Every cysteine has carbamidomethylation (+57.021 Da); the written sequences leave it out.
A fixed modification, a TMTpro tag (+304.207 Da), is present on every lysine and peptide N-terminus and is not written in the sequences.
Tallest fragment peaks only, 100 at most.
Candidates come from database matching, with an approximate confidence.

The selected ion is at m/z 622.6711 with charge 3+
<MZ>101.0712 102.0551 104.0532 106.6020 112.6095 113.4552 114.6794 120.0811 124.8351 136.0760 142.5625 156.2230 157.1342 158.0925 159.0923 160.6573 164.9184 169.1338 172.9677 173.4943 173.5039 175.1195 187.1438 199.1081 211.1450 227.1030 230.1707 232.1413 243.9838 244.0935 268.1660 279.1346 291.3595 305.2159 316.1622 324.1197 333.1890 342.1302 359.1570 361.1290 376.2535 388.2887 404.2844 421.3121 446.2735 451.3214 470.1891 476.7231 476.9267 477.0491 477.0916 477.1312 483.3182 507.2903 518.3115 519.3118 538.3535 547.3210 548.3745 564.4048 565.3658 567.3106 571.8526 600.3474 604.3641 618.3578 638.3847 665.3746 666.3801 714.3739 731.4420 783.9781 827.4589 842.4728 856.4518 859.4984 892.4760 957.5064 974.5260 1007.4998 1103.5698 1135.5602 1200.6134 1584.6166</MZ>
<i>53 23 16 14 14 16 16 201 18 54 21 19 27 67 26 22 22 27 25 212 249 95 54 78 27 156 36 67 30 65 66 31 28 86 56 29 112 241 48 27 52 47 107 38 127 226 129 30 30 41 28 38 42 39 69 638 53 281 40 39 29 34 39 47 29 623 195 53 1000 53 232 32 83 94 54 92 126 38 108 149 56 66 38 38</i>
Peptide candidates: {"VDFPQ(deam)DQLATLTGR": "high"}
PTMs: deamidation on Q5
Chemical formula: C76[13C]7H133N19[15N]2O27
Mass error: +3.2 ppm
Explained intensity: 68%
Backbone bonds with an ion: 13 of 13
Protein match: Malate dehydrogenase, mitochondrial (Mdh2, P08249)
Protein positions: 216-229
Organism: Mus musculus
Precursor neutral mass: 1864.991 Da
Interpreted peaks: 666.38 b3+, 519.31 b2+, 618.36 y6+, 547.32 y5+, 342.13 int(PQ(deam)D), 731.44 y7+, 120.08 imm F, 638.38 a3+, 227.10 int(PQ(deam)), 1007.50 b6+, 470.19 int(PQ(deam)DQ), 446.27 y4+, 892.48 b5+, 333.19 y3+, 974.53 y9+, 404.28 b1+, 175.12 y1+, 842.47 y8-NH3+, 859.50 y8+, 305.22 tag ion, 199.11 int(PQ(deam)-CO), 158.09 y1-NH3+, 232.14 y2+, 1135.56 b7+, 244.09 int(DQ), 316.16 y3-NH3+, 1103.57 y10+, 101.07 imm Q, 600.35 y6-H2O+, 957.51 y9-NH3+

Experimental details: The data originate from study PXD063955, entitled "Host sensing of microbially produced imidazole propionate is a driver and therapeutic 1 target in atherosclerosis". Organism(s): Mus musculus. Enzymatic digestion was performed using trypsin. Run on Orbitrap Fusion, fragmented with HCD.